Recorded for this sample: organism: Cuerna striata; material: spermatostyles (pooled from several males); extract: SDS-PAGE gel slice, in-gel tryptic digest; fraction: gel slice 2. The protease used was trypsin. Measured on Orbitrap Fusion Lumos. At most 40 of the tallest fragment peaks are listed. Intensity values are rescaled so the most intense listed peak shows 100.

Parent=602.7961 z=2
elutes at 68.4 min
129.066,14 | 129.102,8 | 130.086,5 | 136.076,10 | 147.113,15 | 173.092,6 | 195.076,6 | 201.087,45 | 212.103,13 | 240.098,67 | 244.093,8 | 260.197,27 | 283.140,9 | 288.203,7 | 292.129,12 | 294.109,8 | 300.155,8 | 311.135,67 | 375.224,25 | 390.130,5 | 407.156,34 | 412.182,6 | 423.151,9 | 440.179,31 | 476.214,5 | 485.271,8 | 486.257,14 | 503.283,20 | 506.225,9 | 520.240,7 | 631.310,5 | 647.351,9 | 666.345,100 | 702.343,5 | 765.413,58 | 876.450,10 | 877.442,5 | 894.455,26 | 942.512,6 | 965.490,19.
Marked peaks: {"129.102": "y1-H2O", "130.086": "y1-NH3", "136.076": "Imm-Y", "147.113": "y1", "173.092": "internal AE-CO", "201.087": "internal AE", "212.103": "a2", "240.098": "b2", "244.093": "internal QD", "260.197": "y2", "283.140": "a3", "292.129": "internal YQ", "294.109": "b3-NH3", "300.155": "internal AEV", "311.135": "b3", "375.224": "y3", "407.156": "internal YQD", "412.182": "a4", "423.151": "b4-NH3", "440.179": "b4", "485.271": "y4-H2O", "486.257": "y4-NH3", "503.283": "y4", "506.225": "internal VYQD", "520.240": "internal EVYQ", "666.345": "y5", "765.413": "y6", "876.450": "y7-H2O", "894.455": "y7", "965.490": "y8"}
Suggested sequence: [Gln->pyro-Glu]-QQAEVYQDLK
Match confidence: almost certain, 99%
Modifications: cyclisation to pyroglutamate on the N-terminus; Elemental formula: C53H81N13O19; Theoretical neutral mass: 1203.5772 Da; Matched intensity: 91%; Bond coverage: 8 of 9; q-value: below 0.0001; Observed mass: 1203.578 Da; Order not fixed by the main ion series: Q1-Q2